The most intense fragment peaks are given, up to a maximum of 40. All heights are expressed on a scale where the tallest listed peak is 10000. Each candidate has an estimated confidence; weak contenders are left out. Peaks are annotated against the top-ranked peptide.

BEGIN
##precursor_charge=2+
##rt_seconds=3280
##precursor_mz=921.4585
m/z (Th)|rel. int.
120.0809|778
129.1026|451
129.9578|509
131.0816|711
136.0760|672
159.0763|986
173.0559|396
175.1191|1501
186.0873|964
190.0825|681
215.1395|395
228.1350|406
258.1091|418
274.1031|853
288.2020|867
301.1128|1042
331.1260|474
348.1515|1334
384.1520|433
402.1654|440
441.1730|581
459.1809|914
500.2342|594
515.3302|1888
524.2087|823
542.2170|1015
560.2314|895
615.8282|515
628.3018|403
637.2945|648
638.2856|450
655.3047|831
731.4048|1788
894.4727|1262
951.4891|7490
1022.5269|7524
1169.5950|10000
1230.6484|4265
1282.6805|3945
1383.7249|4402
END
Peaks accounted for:
F immonium: 120.0809
a2: 131.0816
Y immonium: 136.0760
b2: 159.0763
internal DG: 173.0559
y1: 175.1191
internal GQ: 186.0873
internal TL: 215.1395
internal NL: 228.1350
b3: 274.1031
y2: 288.2020
internal DGQ: 301.1128
b4: 331.1260
internal DGQT: 402.1654
b5-H2O: 441.1730
b5: 459.1809
y4: 515.3302
b6-H2O: 542.2170
b6: 560.2314
b7-H2O: 655.3047
y6: 731.4048
y7: 894.4727
y8: 951.4891
y9: 1022.5269
y10: 1169.5950
y11: 1282.6805
y12: 1383.7249
Interpretation: SADGQTLFAGYTDNLIR
Chance of being right: 99%
Mods: none
Formula: C80H124N22O28
Calculated monoisotopic mass: 1840.8955 Da
Precursor mass error: +3.7 ppm
Matched intensity: 82%
Bond coverage: 13 of 16
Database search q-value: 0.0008
Observed mass: 1840.902 Da

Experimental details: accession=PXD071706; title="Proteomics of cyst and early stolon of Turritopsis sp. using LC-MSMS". Experimental condition: organism: Turritopsis sp; material: cyst; treatment: mechanical injury. Peptides were generated by digestion with trypsin. Tandem mass spectra were obtained on LTQ Orbitrap by means of HCD fragmentation.